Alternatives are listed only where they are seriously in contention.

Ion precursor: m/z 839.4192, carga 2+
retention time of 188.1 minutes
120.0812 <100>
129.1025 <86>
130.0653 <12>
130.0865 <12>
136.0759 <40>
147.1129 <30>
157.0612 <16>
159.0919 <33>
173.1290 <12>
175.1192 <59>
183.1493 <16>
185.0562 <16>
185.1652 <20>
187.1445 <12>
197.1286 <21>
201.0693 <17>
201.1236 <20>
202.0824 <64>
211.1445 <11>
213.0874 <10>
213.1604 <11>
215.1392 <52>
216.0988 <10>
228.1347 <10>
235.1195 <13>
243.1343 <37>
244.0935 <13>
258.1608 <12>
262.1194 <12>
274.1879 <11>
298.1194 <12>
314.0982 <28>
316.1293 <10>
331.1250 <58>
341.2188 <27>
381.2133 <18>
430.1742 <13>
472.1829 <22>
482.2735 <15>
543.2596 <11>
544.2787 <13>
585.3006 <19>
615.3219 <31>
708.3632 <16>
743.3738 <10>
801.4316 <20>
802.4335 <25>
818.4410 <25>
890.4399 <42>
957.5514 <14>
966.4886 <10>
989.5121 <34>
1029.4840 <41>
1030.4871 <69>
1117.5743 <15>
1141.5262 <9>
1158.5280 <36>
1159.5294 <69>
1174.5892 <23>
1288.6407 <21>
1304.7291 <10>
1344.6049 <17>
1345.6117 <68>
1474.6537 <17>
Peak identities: 147.1129 [y1], 381.2133 [y3], 544.2787 [y4], 615.3219 [y5], 743.3738 [y6], 890.4399 [y7], 989.5121 [y8], 1117.5743 [y9], 1174.5892 [y10], 1288.6407 [y11], 243.1343 [b2], 129.1025 [y1-H2O], 130.0865 [y1-NH3], 543.2596 [b5-H2O], 215.1392 [a2], 120.0812 [Imm-F], 136.0759 [Imm-Y]
Best match: ELFNGQVFQAYSFK
Match confidence: near certain
Chemical formula: C80H112N18O22
Theoretical neutral mass: 1676.8199 Da
Precursor error: +2.4 ppm
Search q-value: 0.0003
Source protein: Relative of woc, isoform C (row, A0A0B4KER0)
Location: 53-66
Order taken from the database: E1-L2, S12-F13

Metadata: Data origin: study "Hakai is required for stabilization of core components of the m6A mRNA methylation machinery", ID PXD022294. Species sampled: Drosophila melanogaster. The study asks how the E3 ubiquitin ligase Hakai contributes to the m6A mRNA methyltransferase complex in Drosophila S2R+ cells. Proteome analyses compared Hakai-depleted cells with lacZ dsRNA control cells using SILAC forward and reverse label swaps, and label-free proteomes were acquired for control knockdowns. Recorded for this sample: strain: S2R+; material: cells; genotype: control knockdown (lacZ dsRNA). Protein digestion was performed with trypsin. Data were collected with HCD fragmentation on Q Exactive Plus.